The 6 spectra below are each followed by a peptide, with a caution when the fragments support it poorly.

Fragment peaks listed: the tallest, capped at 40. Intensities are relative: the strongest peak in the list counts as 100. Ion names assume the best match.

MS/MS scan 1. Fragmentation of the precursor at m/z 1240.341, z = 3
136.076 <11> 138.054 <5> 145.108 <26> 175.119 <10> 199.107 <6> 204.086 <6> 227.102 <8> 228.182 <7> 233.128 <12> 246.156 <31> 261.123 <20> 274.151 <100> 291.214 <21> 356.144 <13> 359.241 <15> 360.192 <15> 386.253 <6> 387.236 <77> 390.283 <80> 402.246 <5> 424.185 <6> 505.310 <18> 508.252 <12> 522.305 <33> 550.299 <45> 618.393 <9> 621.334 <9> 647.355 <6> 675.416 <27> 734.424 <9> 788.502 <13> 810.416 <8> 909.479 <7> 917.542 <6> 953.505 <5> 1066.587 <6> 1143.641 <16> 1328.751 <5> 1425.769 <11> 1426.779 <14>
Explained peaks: 390.28: y2 +K(itraq4)V | 505.31: y3 +D | 618.39: y4 +L | 675.42: y5 +G | 788.50: y6 +L | 917.54: y7 +E | 1143.64: y9 +PE | 274.15: b1 +(itraq4)-E | 387.24: b2 +I | 550.30: b3 +Y | 647.36: b4 +P | 810.42: b5 +Y | 909.48: b6 +V | 1426.78: y12-H2O | 246.16: a1 | 359.24: a2 | 522.31: a3 | 199.11: int(PT) | 227.10: int(PE) | 233.13: int(YP-CO) | 261.12: int(YP) | 356.14: int(PEE) | 360.19: int(PYV) | 424.19: int(YPY) | 136.08: Y immonium | 145.11: intact tag
Peptide call: (itraq4)-EIYPYVIQELRPTLN(deam)ELGISTPEELGLDK(itraq4)V via the M+1 peak
Match confidence: 60%
Other candidates: (itraq4)-EIYPYVIQELRPTLNELGISTPEELGLDK(itraq4)V via the M+2 peak [15%]; (itraq4)-EIYPYVIQ(deam)ELRPTLNELGISTPEELGLDK(itraq4)V via the M+1 peak [15%]
The extra dalton could be deamidation or an isotope peak.
Protein: Cytochrome c oxidase subunit 5A, mitochondrial (Cox5a, P12787)
Measured neutral mass: 3718.001 Da (M+1 peak)

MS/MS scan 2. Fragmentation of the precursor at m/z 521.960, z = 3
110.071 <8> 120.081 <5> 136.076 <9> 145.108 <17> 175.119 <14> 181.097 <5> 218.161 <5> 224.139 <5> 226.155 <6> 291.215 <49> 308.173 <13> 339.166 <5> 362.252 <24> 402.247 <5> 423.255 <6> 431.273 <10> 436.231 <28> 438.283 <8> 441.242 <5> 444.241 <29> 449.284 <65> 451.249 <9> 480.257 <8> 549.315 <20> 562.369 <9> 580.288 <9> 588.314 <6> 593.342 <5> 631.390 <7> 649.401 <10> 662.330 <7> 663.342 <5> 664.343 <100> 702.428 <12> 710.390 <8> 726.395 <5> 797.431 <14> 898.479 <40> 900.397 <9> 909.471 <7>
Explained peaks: 291.22: y1 +K(itraq4) | 362.25: y2 +A | 449.28: y3 +S | 562.37: y4 +I | 631.39: y5 +S(-h2o) | 702.43: y6 +A | 308.17: b1 +(itraq4)-Y | 436.23: b2 +Q | 549.32: b3 +L | 664.34: b4 +D | 431.27: y3-H2O | 339.17: int(PTAS(-h2o)) | 136.08: Y immonium | 145.11: intact tag
Peptide call: (itraq4)-YQLDPTAS(-h2o)ISAK(itraq4)
Match confidence: 50%
Other candidates: (itraq4)-YQLDPT(-h2o)ASISAK(itraq4) [35%]
Too few site-determining ions to place the modification firmly.
Protein: Non-selective voltage-gated ion channel VDAC2 (Vdac2, Q60930)
Measured neutral mass: 1562.858 Da

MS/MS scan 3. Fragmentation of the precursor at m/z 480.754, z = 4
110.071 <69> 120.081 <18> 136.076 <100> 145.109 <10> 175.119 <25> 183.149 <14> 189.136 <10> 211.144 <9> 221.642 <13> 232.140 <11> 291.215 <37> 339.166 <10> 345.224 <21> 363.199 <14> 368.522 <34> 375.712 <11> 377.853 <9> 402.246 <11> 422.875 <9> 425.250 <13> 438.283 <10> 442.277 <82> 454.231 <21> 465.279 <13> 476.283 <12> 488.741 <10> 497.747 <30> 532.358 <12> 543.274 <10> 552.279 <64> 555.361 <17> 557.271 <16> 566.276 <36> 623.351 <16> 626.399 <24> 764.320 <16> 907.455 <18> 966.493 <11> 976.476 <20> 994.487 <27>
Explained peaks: 175.12: y1 +R | 232.14: y2 +G | 345.22: y3 +L | 442.28: y4 +P | 221.64: y4 2+ | 555.36: y5 +L | 626.40: y6 +A | 907.46: b5 | 454.23: b5 2+ | 994.49: b6 +S | 497.75: b6 2+ | 566.28: b7 2+ +H | 377.85: b7 3+ | 425.25: y4-NH3 | 976.48: b6-H2O | 488.74: b6-H2O 2+ | 557.27: b7-H2O 2+ | 966.49: a6 | 183.15: int(LP-CO) | 211.14: int(LP) | 110.07: H immonium | 136.08: Y immonium | 145.11: intact tag
Peptide call: (itraq4)-RQWYESHYALPLGR
Match confidence: 99%
Share of listed intensity explained: 66%
Protein: Small ribosomal subunit protein eS8 (Rps8, P62242)
Measured neutral mass: 1918.987 Da

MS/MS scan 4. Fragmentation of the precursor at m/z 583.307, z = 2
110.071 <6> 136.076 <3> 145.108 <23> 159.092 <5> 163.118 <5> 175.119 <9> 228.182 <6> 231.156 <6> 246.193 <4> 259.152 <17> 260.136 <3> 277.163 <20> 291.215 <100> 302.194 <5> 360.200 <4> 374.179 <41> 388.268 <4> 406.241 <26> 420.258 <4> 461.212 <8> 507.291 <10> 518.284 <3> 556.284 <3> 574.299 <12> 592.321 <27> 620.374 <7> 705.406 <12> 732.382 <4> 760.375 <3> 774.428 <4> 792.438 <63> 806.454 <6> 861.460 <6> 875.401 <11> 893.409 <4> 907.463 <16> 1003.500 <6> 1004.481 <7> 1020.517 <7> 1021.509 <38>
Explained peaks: 291.22: y1 +K(itraq4) | 406.24: y2 +D | 592.32: y3 +W | 705.41: y4 +L | 792.44: y5 +S | 907.46: y6 +N(deam) | 259.15: b1 +(itraq4)-N | 374.18: b2 +N(deam) | 461.21: b3 +S | 574.30: b4 +L | 760.38: b5 +W | 875.40: b6 +D | 774.43: y5-H2O | 556.28: b4-H2O | 231.16: a1 | 732.38: a5 | 159.09: W immonium | 145.11: intact tag
Peptide call: (itraq4)-NN(deam)SLWDK(itraq4)
Match confidence: 99%
Share of listed intensity explained: 70%
Protein: Long-chain-fatty-acid--CoA ligase 1 (Acsl1, P41216)
Measured neutral mass: 1164.599 Da

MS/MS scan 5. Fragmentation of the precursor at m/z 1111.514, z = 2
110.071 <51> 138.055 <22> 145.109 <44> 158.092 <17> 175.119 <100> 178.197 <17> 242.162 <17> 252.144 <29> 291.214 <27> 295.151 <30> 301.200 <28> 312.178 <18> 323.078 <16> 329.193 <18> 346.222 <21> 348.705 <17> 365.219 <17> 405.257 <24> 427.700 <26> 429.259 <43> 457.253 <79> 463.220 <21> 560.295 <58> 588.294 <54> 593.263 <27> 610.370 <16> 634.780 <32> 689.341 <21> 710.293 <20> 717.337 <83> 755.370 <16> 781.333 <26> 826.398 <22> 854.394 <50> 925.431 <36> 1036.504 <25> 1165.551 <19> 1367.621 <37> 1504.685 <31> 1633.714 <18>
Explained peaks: 175.12: y1 +R | 312.18: y2 +H | 560.30: y4 +TF | 1036.50: y8 | 1165.55: y9 +E | 1367.62: y11 +AM | 1504.69: y12 +H | 1633.71: y13 +E | 242.16: b1 +(itraq4)-P | 329.19: b2 +S | 457.25: b3 +Q | 588.29: b4 +M | 717.34: b5 +E | 854.39: b6 +H | 925.43: b7 +A | 593.26: b9 2+ +ME | 158.09: y1-NH3 | 295.15: y2-NH3 | 634.78: b10-H2O 2+ | 301.20: a2 | 429.26: a3 | 689.34: a5 | 826.40: a6 | 110.07: H immonium | 145.11: intact tag
Peptide call: (itraq4)-PSQMEHAMETMMLTFHR via the M+1 peak
Match confidence: 99%
Share of listed intensity explained: 75%
Protein: Protein S100-A10 (S100a10, P08207)
Measured neutral mass: 2221.013 Da (M+1 peak)

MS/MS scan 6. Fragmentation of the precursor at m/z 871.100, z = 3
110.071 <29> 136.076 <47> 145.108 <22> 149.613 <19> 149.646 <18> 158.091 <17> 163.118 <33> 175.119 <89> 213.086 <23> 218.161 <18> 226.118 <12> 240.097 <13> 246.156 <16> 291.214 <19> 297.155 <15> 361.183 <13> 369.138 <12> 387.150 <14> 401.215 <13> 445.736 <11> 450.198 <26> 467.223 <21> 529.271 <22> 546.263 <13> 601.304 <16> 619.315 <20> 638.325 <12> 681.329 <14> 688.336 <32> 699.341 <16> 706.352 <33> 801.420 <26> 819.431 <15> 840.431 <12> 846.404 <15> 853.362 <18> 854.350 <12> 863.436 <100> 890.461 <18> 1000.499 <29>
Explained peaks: 175.12: y1 +R | 638.33: y6 | 863.44: y8 +PQ | 1000.50: y9 +H | 246.16: b1 +(itraq4)-T | 619.32: b5 | 706.35: b6 +S | 819.43: b7 +L | 890.46: b8 +A | 158.09: y1-NH3 | 846.40: y8-NH3 | 601.30: b5-H2O | 688.34: b6-H2O | 801.42: b7-H2O | 218.16: a1 | 226.12: int(PQ) | 297.16: int(PQA) | 110.07: H immonium | 136.08: Y immonium | 145.11: intact tag
Peptide call: (itraq4)-TQSSASLAASYAAQQHPQAAASYR via the M+2 peak
Match confidence: 90%
Share of listed intensity explained: 63%
Protein: RNA-binding protein 14 (Rbm14, Q8C2Q3)
Measured neutral mass: 2610.278 Da (M+2 peak)

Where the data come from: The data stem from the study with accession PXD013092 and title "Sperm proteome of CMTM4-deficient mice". Biological source: Mus musculus. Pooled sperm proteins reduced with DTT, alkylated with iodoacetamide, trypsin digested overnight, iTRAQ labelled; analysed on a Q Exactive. Recorded for this sample: material: sperm; itraq mix: Cmtm4 knockout and wild type. The digest was prepared with trypsin. Tandem mass spectra were obtained on Q Exactive.